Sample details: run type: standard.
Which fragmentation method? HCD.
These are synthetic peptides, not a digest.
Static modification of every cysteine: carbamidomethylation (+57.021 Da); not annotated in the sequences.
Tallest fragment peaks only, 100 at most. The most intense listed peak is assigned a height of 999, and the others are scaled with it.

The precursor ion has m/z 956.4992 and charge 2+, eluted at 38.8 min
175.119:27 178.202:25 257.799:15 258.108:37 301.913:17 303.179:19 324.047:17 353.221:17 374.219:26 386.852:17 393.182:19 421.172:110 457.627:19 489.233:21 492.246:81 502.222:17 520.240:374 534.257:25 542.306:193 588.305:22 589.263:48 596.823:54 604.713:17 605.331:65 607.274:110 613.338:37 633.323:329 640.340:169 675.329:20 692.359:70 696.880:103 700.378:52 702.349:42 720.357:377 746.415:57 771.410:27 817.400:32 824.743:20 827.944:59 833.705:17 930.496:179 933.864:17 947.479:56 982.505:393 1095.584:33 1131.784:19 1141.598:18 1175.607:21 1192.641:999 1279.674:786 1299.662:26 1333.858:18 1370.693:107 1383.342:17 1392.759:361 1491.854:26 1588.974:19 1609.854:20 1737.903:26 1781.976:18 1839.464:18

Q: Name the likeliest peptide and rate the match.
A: GAEYVISPLPNASAPAAQR
ID confidence: confident

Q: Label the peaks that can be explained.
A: y1 = 175.119, b3 = 258.108, y2 = 303.179, y3 = 374.219, b4 = 421.172, a5 = 492.246, b5-H2O = 502.222, b5 = 520.240, y5 = 542.306, y12-NH3++ = 588.305, y12++ = 596.823, a6 = 605.331, y6 = 613.338, b6 = 633.323, y13++ = 640.340, a7 = 692.359, y14++ = 696.880, y7 = 700.378, b7-H2O = 702.349, b7 = 720.357, y15++ = 746.415, y8 = 771.410, b8 = 817.400, y16++ = 827.944, b9 = 930.496, parent-H2O++ = 947.479, y10 = 982.505, y11 = 1095.584, b11 = 1141.598, y12-NH3 = 1175.607, y12 = 1192.641, y13 = 1279.674, b13 = 1299.662, b14 = 1370.693, y14 = 1392.759, y15 = 1491.854, b18 = 1737.903